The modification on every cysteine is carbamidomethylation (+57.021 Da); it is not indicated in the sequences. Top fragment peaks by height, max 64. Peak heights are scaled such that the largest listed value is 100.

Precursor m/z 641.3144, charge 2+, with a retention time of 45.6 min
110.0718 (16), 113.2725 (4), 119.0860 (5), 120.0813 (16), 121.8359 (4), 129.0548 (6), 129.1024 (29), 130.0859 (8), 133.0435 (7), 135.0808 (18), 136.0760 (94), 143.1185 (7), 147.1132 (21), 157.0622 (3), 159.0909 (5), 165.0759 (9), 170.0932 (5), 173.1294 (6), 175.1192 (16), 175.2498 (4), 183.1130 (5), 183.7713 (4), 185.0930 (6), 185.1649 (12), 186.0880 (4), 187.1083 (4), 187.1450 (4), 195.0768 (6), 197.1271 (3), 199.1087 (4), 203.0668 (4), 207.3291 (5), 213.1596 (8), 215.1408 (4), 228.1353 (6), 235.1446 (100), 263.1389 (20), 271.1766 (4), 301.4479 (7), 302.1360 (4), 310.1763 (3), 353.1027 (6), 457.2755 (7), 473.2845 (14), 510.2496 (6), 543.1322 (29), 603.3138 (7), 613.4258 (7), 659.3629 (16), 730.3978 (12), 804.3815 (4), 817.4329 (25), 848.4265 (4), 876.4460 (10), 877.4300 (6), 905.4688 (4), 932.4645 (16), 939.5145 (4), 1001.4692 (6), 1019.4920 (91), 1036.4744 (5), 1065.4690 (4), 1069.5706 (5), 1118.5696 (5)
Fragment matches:
* 175.1192 = y1+ +R
* 473.2845 = y4+ +ANI
* 659.3629 = y5+ +W
* 730.3978 = y6+ +A
* 817.4329 = y7+ +S
* 932.4645 = y8+ +N[Deamidated]
* 1019.4920 = y9+ +S
* 510.2496 = y9++
* 1118.5696 = y10+ +V
* 263.1389 = b2+ +YV
* 271.1766 = y2-NH3+
* 235.1446 = a2+
* 186.0880 = AN internal
* 187.1083 = VS internal
* 203.0668 = SN[Deamidated] internal
* 228.1353 = NI internal
* 302.1360 = VSN[Deamidated] internal
* 136.0760 = imm(Y)
* 159.0909 = imm(W)
Sequence: YVSN[Deamidated]SAWANIR
Chance of being right: 99%
Mods: deamidation on N4
Elemental formula: C57H84N16O18
Monoisotopic mass: 1280.6150 Da
Share of listed intensity explained: 56%
Source protein: Deoxyribonuclease-1 isoform X1 (dnase1, A0AC58ILR1)
Location: 194-204
Order taken from the database: A8-I10

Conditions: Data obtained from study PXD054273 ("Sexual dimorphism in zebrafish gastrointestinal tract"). Sampled organism(s): Danio rerio. Recorded for this sample: material: gastrointestinal tract. Proteins were digested with trypsin. These are HCD spectra acquired on Q Exactive HF.